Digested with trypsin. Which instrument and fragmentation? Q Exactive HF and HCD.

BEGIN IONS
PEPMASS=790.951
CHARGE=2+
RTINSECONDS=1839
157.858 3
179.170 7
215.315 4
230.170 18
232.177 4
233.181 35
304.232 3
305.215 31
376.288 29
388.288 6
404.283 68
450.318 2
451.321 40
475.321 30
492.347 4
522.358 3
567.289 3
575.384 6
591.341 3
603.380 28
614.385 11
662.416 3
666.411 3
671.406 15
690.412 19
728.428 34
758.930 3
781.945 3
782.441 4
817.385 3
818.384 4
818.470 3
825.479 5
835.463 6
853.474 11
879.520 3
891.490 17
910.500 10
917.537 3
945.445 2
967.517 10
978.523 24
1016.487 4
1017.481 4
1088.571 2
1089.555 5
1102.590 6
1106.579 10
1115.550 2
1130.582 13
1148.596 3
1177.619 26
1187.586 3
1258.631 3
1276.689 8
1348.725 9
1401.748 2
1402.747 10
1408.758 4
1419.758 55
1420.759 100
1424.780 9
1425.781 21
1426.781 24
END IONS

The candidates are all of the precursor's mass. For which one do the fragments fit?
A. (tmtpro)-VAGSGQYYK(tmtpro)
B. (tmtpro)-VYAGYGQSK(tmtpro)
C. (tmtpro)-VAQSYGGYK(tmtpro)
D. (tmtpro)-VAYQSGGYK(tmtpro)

Option C.

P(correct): 99%
Peak assignments:
whole tag 305.215
a1 376.288
b1 404.283
y1 451.321
b2 475.321
a3 575.384
b3 603.380
y2 614.385
a4 662.416
y3 671.406
b4 690.412
y4 728.428
p-H2O 2+ 781.945
p-NH3 2+ 782.441
a5 825.479
b5-H2O 835.463
b5 853.474
y5 891.490
b6 910.500
b7 967.517
y6 978.523
y7-H2O 1088.571
y7-NH3 1089.555
a8 1102.590
y7 1106.579
b8 1130.582
y8 1177.619